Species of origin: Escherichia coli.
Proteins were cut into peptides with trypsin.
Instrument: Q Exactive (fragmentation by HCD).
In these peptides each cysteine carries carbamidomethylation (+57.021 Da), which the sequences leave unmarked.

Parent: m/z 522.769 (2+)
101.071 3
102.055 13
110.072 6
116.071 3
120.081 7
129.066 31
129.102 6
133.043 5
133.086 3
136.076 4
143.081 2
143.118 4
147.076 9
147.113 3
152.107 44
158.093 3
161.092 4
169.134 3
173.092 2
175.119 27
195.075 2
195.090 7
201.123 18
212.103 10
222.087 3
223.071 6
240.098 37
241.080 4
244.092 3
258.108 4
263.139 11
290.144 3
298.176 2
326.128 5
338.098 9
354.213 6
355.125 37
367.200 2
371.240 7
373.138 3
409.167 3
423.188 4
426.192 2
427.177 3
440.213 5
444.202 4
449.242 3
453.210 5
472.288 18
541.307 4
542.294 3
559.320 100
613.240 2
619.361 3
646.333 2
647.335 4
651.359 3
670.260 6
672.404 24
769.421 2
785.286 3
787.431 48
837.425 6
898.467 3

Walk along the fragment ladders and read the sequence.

The precursor ion (m/z 522.769, charge 2+) has a neutral mass of 1043.523 Da.

We read the y series from the C-terminus, starting from water plus a proton (19.018):
y1 175.119: +156.101 = R
y? 371.240: +196.121 = a gap that could be P + V
y? 472.288: +101.048 = T
y? 559.320: +87.032 = S
y? 672.404: +113.084 = L/I
y? 787.431: +115.027 = D
From the final y ion to the whole peptide (MH+): 257.10 = a gap that could be A + W, or C(+57.02) + P, or E + Q

The b-ion series, read from the N-terminus, with a start of 1.007 (one proton):
b2 258.108: +257.101 = a gap that could be A + W, or C(+57.02) + P, or E + Q
b3 373.138: +115.030 = D

That gives <257.101>DLST<196.121>R; these steps do not settle the rest. L is written for L/I.

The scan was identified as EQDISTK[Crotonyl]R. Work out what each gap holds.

Gap 257.101 -> EQ (257.101)
Gap 196.121 -> K[Crotonyl] (196.121)
Total: 1043.525 Da calculated, 1043.523 Da from the precursor.

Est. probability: 99%
Fragment assignments: 101.071 immonium Q; 102.055 a1; 158.093 y1-NH3; 175.119 y1; 201.123 int(IS); 240.098 b2-H2O; 241.080 b2-NH3; 244.092 int(QD); 258.108 b2; 298.176 int(TK[Crotonyl]); 354.213 y2-NH3; 355.125 b3-H2O; 371.240 y2; 373.138 b3; 449.242 y7-H2O++; 472.288 y3; 541.307 y4-H2O; 542.294 y4-NH3; 559.320 y4; 672.404 y5; 769.421 y6-H2O; 787.431 y6; 898.467 y7-NH3